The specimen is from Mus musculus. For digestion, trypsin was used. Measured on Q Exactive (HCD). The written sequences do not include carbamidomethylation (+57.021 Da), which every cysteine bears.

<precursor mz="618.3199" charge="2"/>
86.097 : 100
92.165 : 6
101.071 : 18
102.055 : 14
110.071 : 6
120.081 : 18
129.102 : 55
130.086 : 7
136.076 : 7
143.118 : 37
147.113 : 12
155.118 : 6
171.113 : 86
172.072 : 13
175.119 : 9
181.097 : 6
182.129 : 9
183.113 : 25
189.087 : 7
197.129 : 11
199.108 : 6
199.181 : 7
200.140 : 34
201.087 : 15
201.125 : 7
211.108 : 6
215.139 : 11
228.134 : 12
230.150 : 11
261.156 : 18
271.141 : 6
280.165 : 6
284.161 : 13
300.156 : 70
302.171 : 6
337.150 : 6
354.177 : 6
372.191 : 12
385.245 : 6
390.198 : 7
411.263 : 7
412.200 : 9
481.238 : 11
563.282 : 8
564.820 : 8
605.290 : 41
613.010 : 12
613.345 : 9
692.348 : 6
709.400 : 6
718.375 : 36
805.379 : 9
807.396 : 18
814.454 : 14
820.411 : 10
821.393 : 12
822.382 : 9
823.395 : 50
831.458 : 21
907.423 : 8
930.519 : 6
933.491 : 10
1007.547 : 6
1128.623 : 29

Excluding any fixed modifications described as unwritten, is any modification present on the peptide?
Yes - oxidation on M4.

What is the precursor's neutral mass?
1234.625 Da, from (m/z − 1.00728) × 2.

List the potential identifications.
KLEM[Oxidation]LSQENK, 99%

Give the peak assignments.
- immonium L/I, 86.097
- y(1)-H2O+, 129.102
- y(5)+, 605.290
- b(6)+, 718.375
- y(2)+, 261.156
- immonium Q, 101.071
- immonium E, 102.055
- y(3)-H2O+, 372.191
- y(1)+, 147.113
- y(3)+, 390.198
- y(1)-NH3+, 130.086

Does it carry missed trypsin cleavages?
1 altogether: after K1.

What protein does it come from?
Uncharacterized protein (E330034G19Rik, Q3UWX6), residues 220 to 229.

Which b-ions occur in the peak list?
b6.